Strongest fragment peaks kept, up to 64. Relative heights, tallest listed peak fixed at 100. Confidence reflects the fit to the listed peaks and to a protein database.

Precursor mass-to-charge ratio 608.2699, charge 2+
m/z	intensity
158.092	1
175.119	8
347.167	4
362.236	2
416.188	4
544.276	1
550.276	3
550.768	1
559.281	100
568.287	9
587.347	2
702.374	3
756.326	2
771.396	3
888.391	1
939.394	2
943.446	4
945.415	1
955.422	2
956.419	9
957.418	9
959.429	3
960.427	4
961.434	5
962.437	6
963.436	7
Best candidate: [TMTpro]-GPQDS[Phospho]GDR
Estimated probability: 0.99
Modifications: a TMTpro tag on the N-terminus and phosphorylation on S5
Formula: C39[13C]7H76N13[15N]2O21P
Monoisotopic mass: 1214.5253 Da
Mass error: -0.1 ppm
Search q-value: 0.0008
Protein match: CRACD-like protein (CRACDL, Q6NV74)
Organism: Homo sapiens
Precursor neutral mass: 1214.525 Da
Stretches of unproven order: P2-Q3, G6-D7
Fragment matches:
158.09	y(1)-NH3
175.12	y(1)
347.17	y(3)
362.24	b(1)
416.19	y(4)-H3PO4
559.28	parent-H3PO4^2
587.35	b(3)
702.37	b(4)
756.33	y(7)-H3PO4
771.40	b(5)-H3PO4
943.45	b(7)-H3PO4

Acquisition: The sample material stems from Homo sapiens. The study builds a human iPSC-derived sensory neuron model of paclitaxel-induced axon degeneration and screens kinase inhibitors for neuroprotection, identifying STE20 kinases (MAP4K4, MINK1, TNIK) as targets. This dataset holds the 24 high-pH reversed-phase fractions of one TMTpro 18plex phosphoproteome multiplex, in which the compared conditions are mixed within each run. The sample: run type: fraction series; extract: Fe-NTA phosphopeptide enrichment; fraction: 17. The protease used was trypsin. Spectra were acquired by HCD fragmentation; the instrument was Orbitrap Ascend.